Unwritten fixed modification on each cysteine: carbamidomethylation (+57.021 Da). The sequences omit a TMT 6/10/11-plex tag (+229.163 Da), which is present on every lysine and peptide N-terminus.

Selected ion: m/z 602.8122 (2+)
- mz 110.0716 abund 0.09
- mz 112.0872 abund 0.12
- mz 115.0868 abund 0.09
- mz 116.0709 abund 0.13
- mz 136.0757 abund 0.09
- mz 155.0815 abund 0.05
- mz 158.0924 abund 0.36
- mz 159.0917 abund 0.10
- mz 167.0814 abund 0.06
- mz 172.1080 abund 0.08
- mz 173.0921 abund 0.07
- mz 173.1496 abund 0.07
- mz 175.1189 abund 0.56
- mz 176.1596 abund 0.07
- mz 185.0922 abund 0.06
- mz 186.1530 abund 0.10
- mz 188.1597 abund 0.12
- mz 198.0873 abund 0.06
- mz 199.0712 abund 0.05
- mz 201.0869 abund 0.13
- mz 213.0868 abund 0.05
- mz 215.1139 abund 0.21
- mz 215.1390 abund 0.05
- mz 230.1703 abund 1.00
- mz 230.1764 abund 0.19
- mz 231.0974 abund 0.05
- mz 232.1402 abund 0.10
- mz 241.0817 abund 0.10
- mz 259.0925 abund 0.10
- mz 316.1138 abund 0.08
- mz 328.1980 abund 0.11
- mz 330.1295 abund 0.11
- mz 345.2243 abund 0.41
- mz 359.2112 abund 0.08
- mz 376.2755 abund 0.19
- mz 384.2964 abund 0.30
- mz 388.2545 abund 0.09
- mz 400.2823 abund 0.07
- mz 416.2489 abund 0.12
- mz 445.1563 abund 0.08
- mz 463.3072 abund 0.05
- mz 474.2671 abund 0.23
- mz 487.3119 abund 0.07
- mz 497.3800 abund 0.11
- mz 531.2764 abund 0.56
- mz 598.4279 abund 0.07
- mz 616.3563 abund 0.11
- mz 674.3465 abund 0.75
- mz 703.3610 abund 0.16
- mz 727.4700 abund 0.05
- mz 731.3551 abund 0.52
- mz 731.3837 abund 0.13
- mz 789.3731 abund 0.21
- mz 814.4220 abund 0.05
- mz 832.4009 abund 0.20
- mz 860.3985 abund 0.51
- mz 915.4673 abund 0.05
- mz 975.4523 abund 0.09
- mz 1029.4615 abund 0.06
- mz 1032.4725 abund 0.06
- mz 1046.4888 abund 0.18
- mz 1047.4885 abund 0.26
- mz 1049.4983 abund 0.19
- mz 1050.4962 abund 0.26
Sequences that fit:
* WDAEELGR, probability 99%
Chemical formula: C50[13C]4H82N13[15N]O17 | Matched intensity: 65% | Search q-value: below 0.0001 | Source protein: NBAS subunit of NRZ tethering complex (NBAS, A2RRP1) | Species: Homo sapiens
Ions assigned:
- mz 110.0716 abund 0.09 (?)
- mz 112.0872 abund 0.12 (R-17 immonium)
- mz 115.0868 abund 0.09 (?)
- mz 116.0709 abund 0.13 (?)
- mz 136.0757 abund 0.09 (?)
- mz 155.0815 abund 0.05 (?)
- mz 158.0924 abund 0.36 (y1-17)
- mz 159.0917 abund 0.10 (W immonium)
- mz 167.0814 abund 0.06 (?)
- mz 172.1080 abund 0.08 (?)
- mz 173.0921 abund 0.07 (int AE-28)
- mz 173.1496 abund 0.07 (?)
- mz 175.1189 abund 0.56 (y1)
- mz 176.1596 abund 0.07 (?)
- mz 185.0922 abund 0.06 (?)
- mz 186.1530 abund 0.10 (?)
- mz 188.1597 abund 0.12 (?)
- mz 198.0873 abund 0.06 (?)
- mz 199.0712 abund 0.05 (?)
- mz 201.0869 abund 0.13 (int AE)
- mz 213.0868 abund 0.05 (?)
- mz 215.1139 abund 0.21 (y2-17)
- mz 215.1390 abund 0.05 (?)
- mz 230.1703 abund 1.00 (cleaved tag)
- mz 230.1764 abund 0.19 (?)
- mz 231.0974 abund 0.05 (int EE-28)
- mz 232.1402 abund 0.10 (y2)
- mz 241.0817 abund 0.10 (int EE-18)
- mz 259.0925 abund 0.10 (int EE)
- mz 316.1138 abund 0.08 (int DAE)
- mz 328.1980 abund 0.11 (y3-17)
- mz 330.1295 abund 0.11 (int AEE)
- mz 345.2243 abund 0.41 (y3)
- mz 359.2112 abund 0.08 (?)
- mz 376.2755 abund 0.19 (?)
- mz 384.2964 abund 0.30 (?)
- mz 388.2545 abund 0.09 (a1)
- mz 400.2823 abund 0.07 (?)
- mz 416.2489 abund 0.12 (b1)
- mz 445.1563 abund 0.08 (int DAEE)
- mz 463.3072 abund 0.05 (?)
- mz 474.2671 abund 0.23 (y4)
- mz 487.3119 abund 0.07 (?)
- mz 497.3800 abund 0.11 (?)
- mz 531.2764 abund 0.56 (b2)
- mz 598.4279 abund 0.07 (?)
- mz 616.3563 abund 0.11 (?)
- mz 674.3465 abund 0.75 (y6)
- mz 703.3610 abund 0.16 (a4)
- mz 727.4700 abund 0.05 (?)
- mz 731.3551 abund 0.52 (b4)
- mz 731.3837 abund 0.13 (?)
- mz 789.3731 abund 0.21 (y7)
- mz 814.4220 abund 0.05 (?)
- mz 832.4009 abund 0.20 (a5)
- mz 860.3985 abund 0.51 (b5)
- mz 915.4673 abund 0.05 (?)
- mz 975.4523 abund 0.09 (?)
- mz 1029.4615 abund 0.06 (?)
- mz 1032.4725 abund 0.06 (?)
- mz 1046.4888 abund 0.18 (?)
- mz 1047.4885 abund 0.26 (?)
- mz 1049.4983 abund 0.19 (?)
- mz 1050.4962 abund 0.26 (?)

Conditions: The origin of the sample is Homo sapiens. Experimental condition: run type: fraction series; material: cells; fraction: 2. Enzyme used for proteolysis: trypsin. Spectra from Q Exactive HF, fragmentation method HCD.